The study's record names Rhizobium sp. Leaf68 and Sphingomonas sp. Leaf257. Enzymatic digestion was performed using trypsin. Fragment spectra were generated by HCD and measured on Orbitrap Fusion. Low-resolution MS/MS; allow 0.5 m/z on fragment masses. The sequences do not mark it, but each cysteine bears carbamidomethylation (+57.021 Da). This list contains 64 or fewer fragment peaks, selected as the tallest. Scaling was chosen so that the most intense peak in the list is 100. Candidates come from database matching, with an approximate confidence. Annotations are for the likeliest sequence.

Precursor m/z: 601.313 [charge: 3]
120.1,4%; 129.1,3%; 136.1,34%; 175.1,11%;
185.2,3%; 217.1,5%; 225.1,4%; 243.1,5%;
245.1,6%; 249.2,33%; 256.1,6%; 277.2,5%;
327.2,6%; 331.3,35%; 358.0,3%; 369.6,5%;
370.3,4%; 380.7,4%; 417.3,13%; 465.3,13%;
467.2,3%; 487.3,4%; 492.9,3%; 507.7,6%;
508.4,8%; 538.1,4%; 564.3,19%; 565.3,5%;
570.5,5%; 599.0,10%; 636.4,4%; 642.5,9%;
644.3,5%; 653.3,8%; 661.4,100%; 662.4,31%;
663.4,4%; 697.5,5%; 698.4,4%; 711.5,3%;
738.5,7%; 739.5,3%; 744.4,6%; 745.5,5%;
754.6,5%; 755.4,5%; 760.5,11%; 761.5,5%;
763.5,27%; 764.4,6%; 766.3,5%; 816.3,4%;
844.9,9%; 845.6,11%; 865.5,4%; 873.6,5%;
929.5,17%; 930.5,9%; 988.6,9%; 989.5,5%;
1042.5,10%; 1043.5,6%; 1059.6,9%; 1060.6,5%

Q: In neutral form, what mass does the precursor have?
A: (m/z − 1.00728) × 3 = 1800.917 Da.

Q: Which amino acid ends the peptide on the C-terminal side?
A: R, arginine.

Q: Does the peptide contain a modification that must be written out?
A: The answer is no.

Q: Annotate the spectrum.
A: imm(F) 120.1, imm(Y) 136.1, y1+ 175.1, a2+ 249.2, b2+ 277.2, y5++ 331.3, y3+ 417.3, b8++ 465.3, y4+ 564.3, y4+ isotope 565.3, y10++ 599.0, y11++ 642.5, y5-NH3+ 644.3, y5+ 661.4, y5+ isotope 662.4, y6+ 760.5, y6+ isotope 761.5, y13++ 763.5, y14++ 844.9, y7+ 873.6, b8+ 929.5, b8+ isotope 930.5, y8+ 988.6, y8+ isotope 989.5, b9+ 1042.5, b9+ isotope 1043.5, y9+ 1059.6, y9+ isotope 1060.6

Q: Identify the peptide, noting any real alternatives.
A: LYNQSHADIVPFLER - almost certain, 99%

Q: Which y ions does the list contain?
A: y1, y3, y4, y5, y6, y7, y8, y9, y10, y11, y13 and y14.

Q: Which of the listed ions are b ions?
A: b2, b8 and b9.

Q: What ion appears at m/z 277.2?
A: m/z 277.2 represents b2+, namely the first 2 residues (LY), charge 1+.